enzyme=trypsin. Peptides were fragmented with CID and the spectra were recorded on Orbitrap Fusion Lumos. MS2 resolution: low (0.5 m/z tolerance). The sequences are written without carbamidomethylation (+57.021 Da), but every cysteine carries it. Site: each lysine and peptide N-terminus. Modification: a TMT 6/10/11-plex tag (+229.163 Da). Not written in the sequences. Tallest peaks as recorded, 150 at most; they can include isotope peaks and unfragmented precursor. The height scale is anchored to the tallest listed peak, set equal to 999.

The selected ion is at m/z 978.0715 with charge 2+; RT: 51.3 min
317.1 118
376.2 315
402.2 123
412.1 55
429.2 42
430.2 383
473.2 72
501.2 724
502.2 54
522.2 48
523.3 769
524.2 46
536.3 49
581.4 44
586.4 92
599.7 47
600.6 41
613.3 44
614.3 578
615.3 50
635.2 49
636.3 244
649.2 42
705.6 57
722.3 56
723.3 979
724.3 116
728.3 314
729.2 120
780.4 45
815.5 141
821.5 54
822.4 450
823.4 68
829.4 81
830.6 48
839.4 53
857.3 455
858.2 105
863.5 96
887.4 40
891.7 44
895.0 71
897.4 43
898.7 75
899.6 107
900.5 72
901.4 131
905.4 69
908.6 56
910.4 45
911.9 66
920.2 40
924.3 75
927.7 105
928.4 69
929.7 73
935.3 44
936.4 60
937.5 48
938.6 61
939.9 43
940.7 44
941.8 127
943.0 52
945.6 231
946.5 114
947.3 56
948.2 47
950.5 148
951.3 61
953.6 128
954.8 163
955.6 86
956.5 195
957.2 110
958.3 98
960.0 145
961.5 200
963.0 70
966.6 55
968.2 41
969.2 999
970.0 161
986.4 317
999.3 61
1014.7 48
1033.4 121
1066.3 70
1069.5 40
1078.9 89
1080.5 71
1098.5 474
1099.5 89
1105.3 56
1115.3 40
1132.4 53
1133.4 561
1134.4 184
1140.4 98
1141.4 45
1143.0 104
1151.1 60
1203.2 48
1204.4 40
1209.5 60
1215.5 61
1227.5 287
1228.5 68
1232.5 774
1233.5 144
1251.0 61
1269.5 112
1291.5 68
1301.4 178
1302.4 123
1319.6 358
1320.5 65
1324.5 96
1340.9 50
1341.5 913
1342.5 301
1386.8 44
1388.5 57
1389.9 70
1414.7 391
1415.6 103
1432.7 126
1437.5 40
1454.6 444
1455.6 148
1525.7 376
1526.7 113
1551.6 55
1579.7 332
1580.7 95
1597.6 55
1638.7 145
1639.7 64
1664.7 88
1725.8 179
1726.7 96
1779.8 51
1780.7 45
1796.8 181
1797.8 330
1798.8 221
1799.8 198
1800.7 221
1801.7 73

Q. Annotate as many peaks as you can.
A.
969.2  prec-18^2+
723.3  y4
1341.5  y9
1232.5  b9
523.3  y2
501.2  b3
614.3  b4
1133.4  b8
1098.5  y7
857.3  b6
822.4  y5
1454.6  y10
1414.7  b11-18
430.2  b2
1525.7  y11
1319.6  b10
1579.7  b12
986.4  b7
376.2  y1
728.3  b5
1342.5  y9 13C
1227.5  y8
636.3  y3
1134.4  b8 13C
1455.6  y10 13C
1638.7  y12
1233.5  b9 13C
1432.7  b11
402.2  a2
729.2  b5 13C
317.1  b1
724.3  y4 13C
1526.7  y11 13C
858.2  b6 13C
1580.7  b12 13C
1099.5  y7 13C
829.4  a6
473.2  a3
1080.5  y7-18
1228.5  y8 13C
823.4  y5 13C
1320.5  b10 13C
1639.7  y12 13C
1215.5  b9-17
1209.5  y8-18
412.1  b2-18
502.2  b3 13C
839.4  b6-18
615.3  b4 13C
524.2  y2 13C

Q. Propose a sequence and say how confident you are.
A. SLAINEEFVSIFK [confident]

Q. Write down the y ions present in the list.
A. y1, y2, y3, y4, y5, y7, y8, y9, y10, y11 and y12.

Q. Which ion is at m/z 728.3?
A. The peak at m/z 728.3 is the ion b5, which here means the first 5 residues (SLAIN), charge 1+.